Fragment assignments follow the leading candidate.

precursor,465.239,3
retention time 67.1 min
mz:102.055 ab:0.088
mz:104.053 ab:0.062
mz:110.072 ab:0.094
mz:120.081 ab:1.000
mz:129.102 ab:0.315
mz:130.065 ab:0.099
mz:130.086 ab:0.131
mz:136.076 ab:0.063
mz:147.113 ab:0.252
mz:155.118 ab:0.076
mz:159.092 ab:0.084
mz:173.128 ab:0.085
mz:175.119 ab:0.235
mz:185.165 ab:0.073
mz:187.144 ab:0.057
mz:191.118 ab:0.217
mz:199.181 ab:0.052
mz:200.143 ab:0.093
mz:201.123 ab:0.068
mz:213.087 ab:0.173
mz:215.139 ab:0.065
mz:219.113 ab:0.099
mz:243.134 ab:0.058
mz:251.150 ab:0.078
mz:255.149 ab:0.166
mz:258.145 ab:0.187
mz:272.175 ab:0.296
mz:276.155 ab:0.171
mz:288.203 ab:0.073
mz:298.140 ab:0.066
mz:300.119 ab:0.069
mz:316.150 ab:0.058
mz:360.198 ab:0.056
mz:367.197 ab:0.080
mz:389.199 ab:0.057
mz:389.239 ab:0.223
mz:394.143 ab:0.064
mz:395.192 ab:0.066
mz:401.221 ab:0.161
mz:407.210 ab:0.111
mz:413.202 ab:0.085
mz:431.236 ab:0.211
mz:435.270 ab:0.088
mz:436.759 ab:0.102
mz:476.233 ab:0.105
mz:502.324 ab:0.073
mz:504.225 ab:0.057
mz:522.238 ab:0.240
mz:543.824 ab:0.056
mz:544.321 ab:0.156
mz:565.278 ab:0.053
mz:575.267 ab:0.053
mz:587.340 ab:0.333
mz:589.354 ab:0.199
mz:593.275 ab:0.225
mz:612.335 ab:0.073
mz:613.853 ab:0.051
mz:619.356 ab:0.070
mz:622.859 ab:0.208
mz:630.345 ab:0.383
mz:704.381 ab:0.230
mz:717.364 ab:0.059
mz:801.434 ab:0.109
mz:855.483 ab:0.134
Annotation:
- y1 +K, 147.113
- y2 +E, 276.155
- y3 +I, 389.239
- y4 +L, 502.324
- y5 +S, 589.354
- y6 +D, 704.381
- y7 +P, 801.434
- y7^2+, 401.221
- b3 +KFM, 407.210
- b4 +D, 522.238
- b5 +A, 593.275
- y1-18, 129.102
- y1-17, 130.086
- y2-18, 258.145
- b3-18, 389.199
- b4-18, 504.225
- b5-18, 575.267
- a5, 565.278
- internal DSL-18, 298.140
- internal PDS, 300.119
- internal DSL, 316.150
- internal FMD, 394.143
- internal PDSL, 413.202
- imm. E, 102.055
- imm. M, 104.053
- imm. F, 120.081
Assignment: KFMDAPDSLIEK (0.99)
Formula: C62H100N14O20S | Theoretical neutral mass: 1392.6959 Da | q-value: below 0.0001 | From protein: Epidermal retinal dehydrogenase 2 (LOC127370060, A0A8P4K722)

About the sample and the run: The sample material stems from Dicentrarchus labrax. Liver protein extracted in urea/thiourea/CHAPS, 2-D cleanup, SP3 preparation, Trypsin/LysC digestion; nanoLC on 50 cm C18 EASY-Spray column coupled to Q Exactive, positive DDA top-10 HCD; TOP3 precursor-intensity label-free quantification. Conditions of this sample: material: liver; time: 85 days of feeding. Proteins were digested with trypsin. What were the spectra measured on? Q Exactive.